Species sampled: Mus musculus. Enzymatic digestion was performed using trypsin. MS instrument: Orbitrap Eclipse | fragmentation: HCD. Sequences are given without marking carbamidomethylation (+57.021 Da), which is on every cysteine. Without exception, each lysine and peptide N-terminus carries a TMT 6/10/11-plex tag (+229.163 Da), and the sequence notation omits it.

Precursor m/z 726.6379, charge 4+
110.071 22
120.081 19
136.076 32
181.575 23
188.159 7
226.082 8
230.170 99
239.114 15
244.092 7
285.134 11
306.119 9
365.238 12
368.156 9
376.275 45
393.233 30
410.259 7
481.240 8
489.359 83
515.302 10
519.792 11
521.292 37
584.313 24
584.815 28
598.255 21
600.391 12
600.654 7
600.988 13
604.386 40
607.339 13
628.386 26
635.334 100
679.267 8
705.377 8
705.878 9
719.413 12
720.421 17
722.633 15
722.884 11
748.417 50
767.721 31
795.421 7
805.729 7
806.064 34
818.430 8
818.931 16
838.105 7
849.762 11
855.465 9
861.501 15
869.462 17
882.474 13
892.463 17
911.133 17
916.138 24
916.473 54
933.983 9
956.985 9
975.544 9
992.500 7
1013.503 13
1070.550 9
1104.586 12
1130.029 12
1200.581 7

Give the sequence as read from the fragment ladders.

Precursor m/z 726.6379, charge 4+, neutral mass 2902.522 Da.

y ladder, read from the C-terminal end, beginning with water plus a proton (19.018):
y1 376.275: +357.257 = K(+229.16)
y2 489.359: +113.084 = L/I
y3 604.386: +115.027 = D
y4 719.413: +115.027 = D
y5 882.474: +163.061 = Y
How far from the last y ion to MH+? 2021.06 = a gap, not read here

The b ions, taken from the N-terminus, build up from a proton (1.007):
b1 393.233: +392.226 = Y with the terminal +229.16
b2 521.292: +128.059 = Q
b3 635.334: +114.042 = N
b4 748.417: +113.083 = L/I
b5 861.501: +113.084 = L/I
b6 975.544: +114.043 = N
b7 1104.586: +129.042 = E

Between the cleavages of b 1104.586 and y 882.474, by the precursor mass: 917.48 = a gap, not read here

Putting the steps together: YQNLLNE<gap 917.48>YDDLK. This is not a full sequence. L = Leu or Ile.

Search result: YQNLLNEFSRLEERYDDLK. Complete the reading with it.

917.48 = FSRLEER (calculated 917.472)
Whole peptide: calculated 2902.523 Da, measured 2902.522.

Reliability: 0.99
Assigned peaks:
376.275	y1 +K
489.359	y2 +L
604.386	y3 +D
719.413	y4 +D
882.474	y5 +Y
519.792	y6++ +R
584.313	y7++ +E
705.377	y9++ +LE
600.654	y12+++ +FSR
393.233	b1 +Y
521.292	b2 +Q
635.334	b3 +N
748.417	b4 +L
861.501	b5 +L
975.544	b6 +N
1104.586	b7 +E
805.729	b17+++
818.430	y11-NH3++
1013.503	y14-NH3++
365.238	a1
607.339	a3
720.421	a4
226.082	int(NE-H2O)
244.092	int(NE)
120.081	imm F
136.076	imm Y
230.170	intact tag
584.815	y7++ isotope
600.988	y12+++ isotope
705.878	y9++ isotope